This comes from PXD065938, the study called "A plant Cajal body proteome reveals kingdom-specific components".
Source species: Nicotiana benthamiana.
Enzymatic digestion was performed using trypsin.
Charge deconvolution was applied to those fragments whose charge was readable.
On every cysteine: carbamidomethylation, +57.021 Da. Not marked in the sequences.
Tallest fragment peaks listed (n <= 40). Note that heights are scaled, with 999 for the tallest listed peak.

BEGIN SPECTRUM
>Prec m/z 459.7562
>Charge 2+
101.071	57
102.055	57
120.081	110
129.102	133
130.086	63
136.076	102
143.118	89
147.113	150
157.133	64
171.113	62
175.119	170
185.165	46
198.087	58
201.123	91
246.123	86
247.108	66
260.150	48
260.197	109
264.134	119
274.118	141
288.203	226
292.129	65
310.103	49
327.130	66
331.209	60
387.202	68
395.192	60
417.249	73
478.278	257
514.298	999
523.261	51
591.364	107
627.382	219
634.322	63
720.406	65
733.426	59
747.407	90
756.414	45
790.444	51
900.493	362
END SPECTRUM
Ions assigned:
514.298 y4
288.203 y2
627.382 y5
175.119 y1
274.118 b2-H2O
264.134 a2
136.076 imm. Y
417.249 y3
387.202 b3-H2O
292.129 b2
102.055 imm. E
101.071 a1
790.444 y6
Putative peptide: QYLPEIR (confident, 99%)
Mods: none; Chemical formula: C42H67N11O12; Calculated mass: 917.4971 Da; Backbone bonds with an ion: 6 of 6; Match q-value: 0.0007; Precursor neutral mass: 917.498 Da; Order not shown by the fragments: none